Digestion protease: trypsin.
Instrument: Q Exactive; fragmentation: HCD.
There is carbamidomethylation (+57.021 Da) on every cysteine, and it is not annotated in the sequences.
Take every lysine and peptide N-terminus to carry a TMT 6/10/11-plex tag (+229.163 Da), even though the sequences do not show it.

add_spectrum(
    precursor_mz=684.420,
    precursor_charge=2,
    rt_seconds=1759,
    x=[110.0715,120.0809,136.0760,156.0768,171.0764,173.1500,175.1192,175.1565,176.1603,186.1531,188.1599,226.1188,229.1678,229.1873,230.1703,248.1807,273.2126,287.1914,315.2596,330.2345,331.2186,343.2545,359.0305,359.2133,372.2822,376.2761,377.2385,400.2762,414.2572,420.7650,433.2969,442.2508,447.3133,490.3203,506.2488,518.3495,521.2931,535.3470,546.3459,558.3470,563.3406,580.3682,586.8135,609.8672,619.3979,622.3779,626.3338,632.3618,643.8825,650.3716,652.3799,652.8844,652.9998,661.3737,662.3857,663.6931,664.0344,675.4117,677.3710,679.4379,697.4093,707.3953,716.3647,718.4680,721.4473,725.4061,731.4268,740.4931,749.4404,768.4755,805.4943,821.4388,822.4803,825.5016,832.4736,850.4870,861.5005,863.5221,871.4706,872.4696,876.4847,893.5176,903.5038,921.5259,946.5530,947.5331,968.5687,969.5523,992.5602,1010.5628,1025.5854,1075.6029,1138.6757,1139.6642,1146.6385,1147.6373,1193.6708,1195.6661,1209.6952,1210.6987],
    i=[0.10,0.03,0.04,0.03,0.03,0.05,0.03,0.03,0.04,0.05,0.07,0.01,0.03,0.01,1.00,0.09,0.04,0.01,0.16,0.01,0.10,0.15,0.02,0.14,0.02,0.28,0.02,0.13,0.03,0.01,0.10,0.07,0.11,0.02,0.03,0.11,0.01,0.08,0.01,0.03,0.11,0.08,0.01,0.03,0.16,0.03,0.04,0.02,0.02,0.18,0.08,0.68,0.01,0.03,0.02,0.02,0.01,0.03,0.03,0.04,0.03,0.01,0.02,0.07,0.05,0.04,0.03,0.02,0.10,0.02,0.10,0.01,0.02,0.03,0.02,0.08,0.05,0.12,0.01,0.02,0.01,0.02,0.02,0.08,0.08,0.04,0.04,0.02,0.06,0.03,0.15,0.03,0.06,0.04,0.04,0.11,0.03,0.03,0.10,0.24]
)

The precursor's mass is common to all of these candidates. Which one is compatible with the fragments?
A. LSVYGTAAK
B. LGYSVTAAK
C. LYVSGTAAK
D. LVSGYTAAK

Selected: B, LGYSVTAAK.

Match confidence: confident, 99%
Peak annotations: Y immonium 136.0760, whole tag 230.1703, a1 315.2596, b1 343.2545, a2 372.2822, y1 376.2761, b2 400.2762, y2 447.3133, y3 518.3495, a3 535.3470, b3 563.3406, y4 619.3979, a4 622.3779, b4-H2O 632.3618, b4 650.3716, precursor-H2O++ 675.4117, y5 718.4680, a5 721.4473, b5-H2O 731.4268, b5 749.4404, y6 805.4943, b6-H2O 832.4736, b6 850.4870, b7 921.5259, y7 968.5687, b8 992.5602, y8 1025.5854